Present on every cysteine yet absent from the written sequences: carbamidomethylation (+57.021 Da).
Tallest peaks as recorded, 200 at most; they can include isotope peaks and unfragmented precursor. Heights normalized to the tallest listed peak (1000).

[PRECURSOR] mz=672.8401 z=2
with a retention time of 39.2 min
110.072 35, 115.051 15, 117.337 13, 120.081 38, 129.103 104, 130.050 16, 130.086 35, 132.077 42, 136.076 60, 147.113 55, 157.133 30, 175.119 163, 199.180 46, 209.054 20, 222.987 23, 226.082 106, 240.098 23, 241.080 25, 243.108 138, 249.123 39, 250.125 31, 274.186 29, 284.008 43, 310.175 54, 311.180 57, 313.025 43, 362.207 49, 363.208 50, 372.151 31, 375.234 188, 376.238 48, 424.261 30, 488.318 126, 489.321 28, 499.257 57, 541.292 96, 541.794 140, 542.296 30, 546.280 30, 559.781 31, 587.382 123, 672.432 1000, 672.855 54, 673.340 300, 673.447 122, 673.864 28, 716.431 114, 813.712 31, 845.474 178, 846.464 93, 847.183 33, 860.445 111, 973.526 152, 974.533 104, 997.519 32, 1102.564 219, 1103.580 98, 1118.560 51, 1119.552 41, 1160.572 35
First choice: NQEQEEVITVR (confidence 0.99)
Modifications: none | Chemical formula: C55H93N17O22 | Calculated mass: 1343.6681 Da | Error: -1.8 ppm | Intensity explained: 34% | Bonds covered: 9 of 10 | Protein: Sorting nexin-11 (SNX11, Q9Y5W9) | Location: 10-20 | Organism: Homo sapiens | Precursor neutral mass: 1343.666 Da
Assigned peaks:
* 175.119 = y1
* 226.082 = b2-NH3
* 243.108 = b2
* 274.186 = y2
* 372.151 = b3
* 375.234 = y3
* 376.238 = y3 isotope
* 488.318 = y4
* 489.321 = y4 isotope
* 587.382 = y5
* 716.431 = y6
* 845.474 = y7
* 973.526 = y8
* 974.533 = y8 isotope
* 1102.564 = y9

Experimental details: Origin (species): Homo sapiens. These are HCD spectra.